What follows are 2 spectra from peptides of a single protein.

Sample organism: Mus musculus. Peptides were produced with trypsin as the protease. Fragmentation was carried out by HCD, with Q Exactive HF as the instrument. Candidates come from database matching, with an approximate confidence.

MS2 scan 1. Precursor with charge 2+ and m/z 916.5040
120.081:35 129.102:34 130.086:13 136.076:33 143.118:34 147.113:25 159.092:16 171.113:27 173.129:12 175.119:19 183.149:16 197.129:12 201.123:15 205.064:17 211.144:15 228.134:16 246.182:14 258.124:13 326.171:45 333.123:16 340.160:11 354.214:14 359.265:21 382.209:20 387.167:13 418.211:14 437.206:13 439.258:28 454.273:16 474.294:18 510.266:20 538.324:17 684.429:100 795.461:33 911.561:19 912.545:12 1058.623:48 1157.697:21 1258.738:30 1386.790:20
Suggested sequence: GLAGM(ox)GATVFVQPLDLVK
How sure: high, 99%
Runners-up: none
Fragment assignments: 120.081 -> Imm-F | 129.102 -> y1-H2O | 130.086 -> y1-NH3 | 143.118 -> a2 | 147.113 -> y1 | 171.113 -> b2 | 173.129 -> internal-TV-CO | 183.149 -> internal-PL-CO | 201.123 -> internal-TV | 205.064 -> internal-GM(ox) | 211.144 -> internal-PL | 228.134 -> internal-VQ | 246.182 -> y2 | 326.171 -> internal-PLD | 333.123 -> internal-AGM(ox)G | 359.265 -> y3 | 382.209 -> b5-CH4SO | 439.258 -> internal-PLDL | 474.294 -> y4 | 510.266 -> b7-CH4SO | 538.324 -> internal-PLDLV | 684.429 -> y6 | 795.461 -> y7-NH3 | 911.561 -> y8 | 1058.623 -> y9 | 1157.697 -> y10 | 1258.738 -> y11 | 1386.790 -> y13

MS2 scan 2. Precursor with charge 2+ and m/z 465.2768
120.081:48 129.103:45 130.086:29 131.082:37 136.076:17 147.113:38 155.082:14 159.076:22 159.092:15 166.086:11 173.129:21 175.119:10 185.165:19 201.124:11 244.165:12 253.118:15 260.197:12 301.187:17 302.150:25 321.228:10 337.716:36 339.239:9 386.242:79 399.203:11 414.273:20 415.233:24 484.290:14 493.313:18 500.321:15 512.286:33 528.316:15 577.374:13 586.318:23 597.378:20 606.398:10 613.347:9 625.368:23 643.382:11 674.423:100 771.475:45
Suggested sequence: GTPPGFLLK
How sure: high, 99%
Runners-up: none
Fragment assignments: 120.081 -> Imm-F | 129.103 -> y1-H2O | 130.086 -> y1-NH3 | 131.082 -> a2 | 147.113 -> y1 | 155.082 -> internal-PG | 159.076 -> b2 | 260.197 -> y2 | 302.150 -> internal-PGF | 337.716 -> y6^2+ | 386.242 -> y7^2+ | 399.203 -> internal-PPGF | 415.233 -> internal-PGFL | 512.286 -> internal-PPGFL | 528.316 -> internal-PGFLL | 577.374 -> y5 | 625.368 -> internal-PPGFLL | 674.423 -> y6 | 771.475 -> y7

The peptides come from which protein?
Mitochondrial 2-oxoglutarate/malate carrier protein (Slc25a11, Q9CR62).

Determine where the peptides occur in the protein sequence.
GLAGMGATVFVQPLDLVK (29-46), GTPPGFLLK (114-122).

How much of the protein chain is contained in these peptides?
9%, that is 27 of 314 residues.